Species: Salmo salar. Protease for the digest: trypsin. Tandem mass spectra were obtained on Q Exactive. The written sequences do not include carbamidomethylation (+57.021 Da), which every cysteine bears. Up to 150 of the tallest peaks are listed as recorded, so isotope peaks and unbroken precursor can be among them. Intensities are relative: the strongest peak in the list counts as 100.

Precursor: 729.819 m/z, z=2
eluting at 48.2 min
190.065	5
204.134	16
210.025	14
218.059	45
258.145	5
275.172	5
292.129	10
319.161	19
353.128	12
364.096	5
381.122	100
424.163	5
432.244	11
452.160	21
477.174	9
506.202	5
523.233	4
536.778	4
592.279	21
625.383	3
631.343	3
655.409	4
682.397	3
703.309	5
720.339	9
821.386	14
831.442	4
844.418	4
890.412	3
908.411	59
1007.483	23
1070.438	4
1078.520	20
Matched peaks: [(204.134, "y2"), (319.161, "y3"), (432.244, "y4"), (592.279, "y5"), (720.339, "y6"), (821.386, "y7"), (908.411, "y8"), (1007.483, "y9"), (1078.520, "y10"), (218.059, "b2"), (381.122, "b3"), (452.160, "b4"), (703.309, "y6-NH3"), (890.412, "y8-H2O"), (190.065, "a2"), (353.128, "a3"), (424.163, "a4"), (258.145, "internal AVS"), (292.129, "internal GYA"), (477.174, "internal STQC")]
Best match: CGYAVSTQCIDGK, 99%
Cleavages seen: 10 of 12
Residues the ladder does not order: C1-G2, G12-K13